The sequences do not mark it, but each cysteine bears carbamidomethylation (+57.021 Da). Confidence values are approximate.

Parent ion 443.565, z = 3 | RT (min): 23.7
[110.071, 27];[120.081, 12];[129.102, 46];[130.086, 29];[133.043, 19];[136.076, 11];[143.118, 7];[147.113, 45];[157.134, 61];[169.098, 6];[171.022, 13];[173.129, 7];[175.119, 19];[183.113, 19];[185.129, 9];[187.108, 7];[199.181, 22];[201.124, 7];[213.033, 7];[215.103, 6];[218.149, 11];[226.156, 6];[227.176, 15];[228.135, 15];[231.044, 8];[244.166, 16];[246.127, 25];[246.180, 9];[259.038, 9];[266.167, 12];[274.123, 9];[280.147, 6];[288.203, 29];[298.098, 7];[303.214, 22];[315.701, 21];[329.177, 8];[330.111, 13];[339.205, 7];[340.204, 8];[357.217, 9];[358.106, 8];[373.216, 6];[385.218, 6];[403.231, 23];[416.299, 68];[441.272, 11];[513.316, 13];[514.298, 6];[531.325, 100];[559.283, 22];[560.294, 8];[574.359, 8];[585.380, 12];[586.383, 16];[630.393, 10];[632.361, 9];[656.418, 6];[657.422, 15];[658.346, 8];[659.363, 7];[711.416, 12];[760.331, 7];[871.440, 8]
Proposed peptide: ALCLCHTVQVK (high, 99%)
Elemental formula: C56H97N17O16S2
Calculated mass: 1327.6741 Da
Cleavages seen: 6 of 10
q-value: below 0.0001
Source protein: Phospholipid-transporting ATPase IH (ATP11A, P98196)
Protein positions: 474-484
Organism: Homo sapiens
Fragment annotation:
[110.071, 27] [Imm-H];[120.081, 12] [unknown];[129.102, 46] [y1-H2O];[130.086, 29] [y1-NH3];[133.043, 19] [Imm-C(cam)];[136.076, 11] [unknown];[143.118, 7] [unknown];[147.113, 45] [y1];[157.134, 61] [a2];[169.098, 6] [unknown];[171.022, 13] [unknown];[173.129, 7] [unknown];[175.119, 19] [unknown];[183.113, 19] [unknown];[185.129, 9] [b2];[187.108, 7] [unknown];[199.181, 22] [unknown];[201.124, 7] [unknown];[213.033, 7] [unknown];[215.103, 6] [unknown];[218.149, 11] [unknown];[226.156, 6] [unknown];[227.176, 15] [unknown];[228.135, 15] [unknown];[231.044, 8] [unknown];[244.166, 16] [unknown];[246.127, 25] [unknown];[246.180, 9] [y2];[259.038, 9] [unknown];[266.167, 12] [unknown];[274.123, 9] [unknown];[280.147, 6] [unknown];[288.203, 29] [unknown];[298.098, 7] [unknown];[303.214, 22] [unknown];[315.701, 21] [unknown];[329.177, 8] [unknown];[330.111, 13] [unknown];[339.205, 7] [unknown];[340.204, 8] [unknown];[357.217, 9] [y3-NH3];[358.106, 8] [unknown];[373.216, 6] [unknown];[385.218, 6] [unknown];[403.231, 23] [unknown];[416.299, 68] [unknown];[441.272, 11] [unknown];[513.316, 13] [unknown];[514.298, 6] [unknown];[531.325, 100] [unknown];[559.283, 22] [unknown];[560.294, 8] [unknown];[574.359, 8] [y5];[585.380, 12] [unknown];[586.383, 16] [unknown];[630.393, 10] [unknown];[632.361, 9] [unknown];[656.418, 6] [unknown];[657.422, 15] [unknown];[658.346, 8] [unknown];[659.363, 7] [unknown];[711.416, 12] [y6];[760.331, 7] [unknown];[871.440, 8] [y7]

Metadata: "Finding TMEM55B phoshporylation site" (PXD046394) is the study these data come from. Species of origin: Homo sapiens. Experimental condition: strain: U2OS; material: cells; genotype: TMEM55B wild type-GFP expression (adenovirus); treatment: sodium arsenite; dose: 300 µM; time: 2 h; extract: GFP pull-down, gel band, chymotrypsin digest. The mass spectrometer used was Orbitrap Fusion Lumos, with HCD as the fragmentation method.